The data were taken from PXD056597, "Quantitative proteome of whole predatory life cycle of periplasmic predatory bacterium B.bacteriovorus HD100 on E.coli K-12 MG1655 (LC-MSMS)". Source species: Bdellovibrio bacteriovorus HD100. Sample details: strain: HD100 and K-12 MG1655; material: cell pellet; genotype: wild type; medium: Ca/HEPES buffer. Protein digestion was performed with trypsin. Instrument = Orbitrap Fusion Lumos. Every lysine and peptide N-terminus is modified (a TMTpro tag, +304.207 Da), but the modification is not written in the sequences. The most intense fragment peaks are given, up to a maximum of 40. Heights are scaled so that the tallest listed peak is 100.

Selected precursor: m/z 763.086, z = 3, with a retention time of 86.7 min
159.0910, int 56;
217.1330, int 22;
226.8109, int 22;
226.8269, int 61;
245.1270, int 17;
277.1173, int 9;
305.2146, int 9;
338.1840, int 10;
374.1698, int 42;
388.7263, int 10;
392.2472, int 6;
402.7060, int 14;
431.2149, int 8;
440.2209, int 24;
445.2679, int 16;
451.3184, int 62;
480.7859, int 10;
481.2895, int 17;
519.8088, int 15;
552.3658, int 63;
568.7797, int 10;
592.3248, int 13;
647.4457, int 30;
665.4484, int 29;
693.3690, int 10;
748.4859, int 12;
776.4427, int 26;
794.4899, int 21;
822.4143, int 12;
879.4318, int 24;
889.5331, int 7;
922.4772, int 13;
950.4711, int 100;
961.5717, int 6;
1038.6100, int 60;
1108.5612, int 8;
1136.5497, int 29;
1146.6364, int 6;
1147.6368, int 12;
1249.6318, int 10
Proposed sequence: SEATEGAWIPFEITK
Conf.: 0.99
Other candidates: n/a
Modifications: only the fixed ones
Bonds covered: 12 of 14
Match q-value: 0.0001
From protein: Uncharacterized protein (Bd0090, Q6MRI9)
Taxon: Bdellovibrio bacteriovorus
Measured neutral mass: 2286.236 Da
Residues whose order the peaks leave open: E2-A3, P10-F11
Ions assigned:
159.09: W immonium
217.13: internal PF-CO
245.13: internal PF
277.12: internal FE
305.21: tag ion
374.17: internal PFE
392.25: b1
451.32: y1
519.81: y6²⁺
552.37: y2
592.32: b3
665.45: y3
693.37: b4
794.49: y4
822.41: b5
879.43: b6
922.48: a7
950.47: b7
1038.61: y6
1108.56: a8
1136.55: b8
1249.63: b9